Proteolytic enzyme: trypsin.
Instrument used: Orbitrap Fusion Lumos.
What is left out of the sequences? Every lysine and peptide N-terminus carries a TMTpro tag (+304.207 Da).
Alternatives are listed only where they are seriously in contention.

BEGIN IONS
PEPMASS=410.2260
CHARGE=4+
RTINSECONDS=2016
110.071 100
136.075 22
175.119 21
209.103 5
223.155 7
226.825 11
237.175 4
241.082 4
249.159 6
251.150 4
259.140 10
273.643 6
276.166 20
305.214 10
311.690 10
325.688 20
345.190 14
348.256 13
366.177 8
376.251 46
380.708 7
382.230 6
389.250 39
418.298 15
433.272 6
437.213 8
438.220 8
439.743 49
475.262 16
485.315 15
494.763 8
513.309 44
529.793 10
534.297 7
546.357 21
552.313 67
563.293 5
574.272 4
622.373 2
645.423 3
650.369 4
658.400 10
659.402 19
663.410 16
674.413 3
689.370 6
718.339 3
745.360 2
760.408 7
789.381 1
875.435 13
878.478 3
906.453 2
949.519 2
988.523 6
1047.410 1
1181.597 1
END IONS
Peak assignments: 175.119 y1 +R, 276.166 y2 +T, 389.250 y3 +I, 552.313 y4 +Y, 689.370 y5 +H, 345.190 y5++, 760.408 y6 +A, 380.708 y6++, 875.435 y7 +D, 438.220 y7++, 988.523 y8 +L, 494.763 y8++, 563.293 y9++ +H, 376.251 b1 +A, 513.309 b2 +H, 650.369 b3 +H, 325.688 b3++, 382.230 b4++ +L, 878.478 b5 +D, 439.743 b5++, 949.519 b6 +A, 475.262 b6++, 259.140 y2-NH3, 534.297 y4-H2O, 348.256 a1, 485.315 a2, 622.373 a3, 209.103 AH internal, 223.155 HL-CO internal, 251.150 HL internal, 366.177 HLD internal, 437.213 HLDA internal, 110.071 Imm-H, 136.075 Imm-Y, 305.214 whole tag
ID: AHHLDAHYITR (99%)
Modifications: only the fixed ones; Elemental formula: C67[13C]7H113N21[15N]2O19; Calculated mass: 1636.8759 Da; Precursor error: -0.6 ppm; Intensity explained: 80%; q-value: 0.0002; Observed mass: 1636.875 Da; Order not fixed by the main ion series: none